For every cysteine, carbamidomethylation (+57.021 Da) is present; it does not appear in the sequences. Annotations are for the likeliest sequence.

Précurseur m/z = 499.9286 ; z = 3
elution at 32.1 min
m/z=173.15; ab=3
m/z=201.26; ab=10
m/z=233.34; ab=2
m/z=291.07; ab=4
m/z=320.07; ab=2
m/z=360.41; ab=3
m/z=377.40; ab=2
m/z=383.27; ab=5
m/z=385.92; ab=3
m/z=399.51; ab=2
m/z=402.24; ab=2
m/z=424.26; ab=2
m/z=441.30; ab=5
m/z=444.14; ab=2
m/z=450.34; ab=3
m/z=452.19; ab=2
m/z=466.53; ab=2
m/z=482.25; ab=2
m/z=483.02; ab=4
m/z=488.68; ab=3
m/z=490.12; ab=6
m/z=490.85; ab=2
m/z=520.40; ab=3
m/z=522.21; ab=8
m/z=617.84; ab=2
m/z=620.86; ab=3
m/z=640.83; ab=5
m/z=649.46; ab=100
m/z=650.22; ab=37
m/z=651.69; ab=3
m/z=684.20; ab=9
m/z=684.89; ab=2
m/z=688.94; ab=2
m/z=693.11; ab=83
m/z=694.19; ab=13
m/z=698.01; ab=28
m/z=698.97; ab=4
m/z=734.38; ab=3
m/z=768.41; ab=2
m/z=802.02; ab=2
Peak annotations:
m/z 173.15: a2
m/z 201.26: b2
m/z 490.12: y8^2
m/z 520.40: b5
m/z 620.86: y10^2
m/z 649.46: y11^2
m/z 684.20: y12-H2O^2
m/z 693.11: y12^2
m/z 734.38: b7
Likeliest peptide: ISGFDVDLEPIHR - very strong, 99%
PTMs: none
Chemical formula: C67H104N18O21
Monoisotopic mass: 1496.7623 Da
Precursor neutral mass: 1496.764 Da
Order not fixed by the main ion series: F4-D5, V6-D7, L8-R13

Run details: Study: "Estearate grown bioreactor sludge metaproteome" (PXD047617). Recorded for this sample: organism: bioreactor sludge metagenome; material: anaerobic bioreactor sludge; extract: SDS-PAGE gel fraction, trypsin digest; method: nanoLC-MS/MS, LTQ-Orbitrap. Protein digestion was performed with trypsin. Fragmentation method: CID. Expect fragment mass errors of up to 0.5 m/z.